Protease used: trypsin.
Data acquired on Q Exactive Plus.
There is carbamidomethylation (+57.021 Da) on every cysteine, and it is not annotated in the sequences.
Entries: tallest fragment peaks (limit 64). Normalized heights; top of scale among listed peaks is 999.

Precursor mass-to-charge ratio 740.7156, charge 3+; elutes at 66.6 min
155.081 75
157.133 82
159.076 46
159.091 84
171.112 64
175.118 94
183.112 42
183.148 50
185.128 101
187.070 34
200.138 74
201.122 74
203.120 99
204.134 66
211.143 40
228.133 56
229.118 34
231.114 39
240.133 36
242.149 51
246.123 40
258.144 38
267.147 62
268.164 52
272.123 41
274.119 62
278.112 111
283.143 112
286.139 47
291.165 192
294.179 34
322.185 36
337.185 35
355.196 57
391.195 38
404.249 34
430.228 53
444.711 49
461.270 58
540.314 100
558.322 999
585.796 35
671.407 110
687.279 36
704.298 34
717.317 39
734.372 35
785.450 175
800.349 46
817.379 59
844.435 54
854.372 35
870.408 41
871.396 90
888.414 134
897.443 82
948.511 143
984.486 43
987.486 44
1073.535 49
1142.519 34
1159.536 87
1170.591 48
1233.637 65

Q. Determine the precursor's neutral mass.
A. Taking the proton mass 1.00728 off the m/z and then multiplying by 3 gives 2219.125 Da.

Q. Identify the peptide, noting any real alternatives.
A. {"IASNGPYNAVGDLYNIPGLSGK": 0.99}

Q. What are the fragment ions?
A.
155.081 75 int. GP
157.133 82 a2
159.076 46 int. AS
159.091 84 ?
171.112 64 int. AV
175.118 94 ?
183.112 42 int. LS-H2O
183.148 50 int. IP-CO
185.128 101 b2
187.070 34 ?
200.138 74 int. NI-CO
201.122 74 int. LS
203.120 99 ?
204.134 66 y2
211.143 40 int. IP
228.133 56 int. NI
229.118 34 int. DL
231.114 39 ?
240.133 36 int. GLS-H2O
242.149 51 ?
246.123 40 ?
258.144 38 int. GLS
267.147 62 ?
268.164 52 int. IPG
272.123 41 int. VGD
274.119 62 ?
278.112 111 int. YN
283.143 112 ?
286.139 47 int. GDL
291.165 192 y3
294.179 34 ?
322.185 36 ?
337.185 35 ?
355.196 57 int. PGLS
391.195 38 int. LYN
404.249 34 y4
430.228 53 ?
444.711 49 ?
461.270 58 y5
540.314 100 y6-H2O
558.322 999 y6
585.796 35 ?
671.407 110 y7
687.279 36 ?
704.298 34 ?
717.317 39 ?
734.372 35 ?
785.450 175 y8
800.349 46 b8-NH3
817.379 59 b8
844.435 54 ?
854.372 35 ?
870.408 41 b9-H2O
871.396 90 b9-NH3
888.414 134 b9
897.443 82 ?
948.511 143 y9
984.486 43 ?
987.486 44 b10
1073.535 49 ?
1142.519 34 ?
1159.536 87 b12
1170.591 48 ?
1233.637 65 y12

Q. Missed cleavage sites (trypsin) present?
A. Zero.

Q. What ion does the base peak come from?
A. The ion observed at m/z 558.322 is y6. It represents the last 6 residues (PGLSGK), charge 1+.

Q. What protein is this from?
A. Photosystem II extrinsic protein U, chloroplastic (psbU, Q84XB6), residues 95 to 116.

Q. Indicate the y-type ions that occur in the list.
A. y2, y3, y4, y5, y6, y7, y8, y9 and y12.